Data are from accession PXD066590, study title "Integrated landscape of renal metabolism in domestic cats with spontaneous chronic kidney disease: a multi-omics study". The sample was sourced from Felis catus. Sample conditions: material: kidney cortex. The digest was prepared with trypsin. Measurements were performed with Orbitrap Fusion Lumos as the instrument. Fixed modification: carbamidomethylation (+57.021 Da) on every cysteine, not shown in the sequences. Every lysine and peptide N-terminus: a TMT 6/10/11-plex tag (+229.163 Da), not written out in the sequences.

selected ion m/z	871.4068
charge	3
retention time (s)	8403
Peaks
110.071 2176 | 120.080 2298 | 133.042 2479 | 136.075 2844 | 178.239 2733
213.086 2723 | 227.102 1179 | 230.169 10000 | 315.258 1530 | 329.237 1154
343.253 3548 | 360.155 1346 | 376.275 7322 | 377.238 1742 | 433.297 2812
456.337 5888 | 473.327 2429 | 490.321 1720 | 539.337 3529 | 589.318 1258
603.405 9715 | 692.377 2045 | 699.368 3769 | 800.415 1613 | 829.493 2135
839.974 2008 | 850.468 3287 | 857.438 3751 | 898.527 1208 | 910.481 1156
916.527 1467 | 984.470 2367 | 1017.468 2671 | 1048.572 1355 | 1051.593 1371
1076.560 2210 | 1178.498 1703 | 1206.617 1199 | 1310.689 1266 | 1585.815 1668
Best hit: ILFPESCPDFCCGTCYK 99%
Mass error: +0.0 ppm
Explained intensity: 69%
Bond coverage: 12 of 16
Organism: Felis catus
Observed mass: 2611.199 Da
Order not shown by the fragments: P4-E5, P8-C11
Peak labels: 230.169 [intact tag], 603.405 [b3], 376.275 [y1], 456.337 [b2], 699.368 [y3], 857.438 [y5], 343.253 [b1], 539.337 [y2], 136.075 [Y immonium], 213.086 [internal PD], 1017.468 [y6], 133.042 [C(cam) immonium], 120.080 [F immonium], 1076.560 [b7], 829.493 [b5], 800.415 [y4], 315.258 [a1], 916.527 [b6], 1048.572 [a7], 360.155 [internal PDF], 898.527 [b6-H2O], 227.102 [internal PE]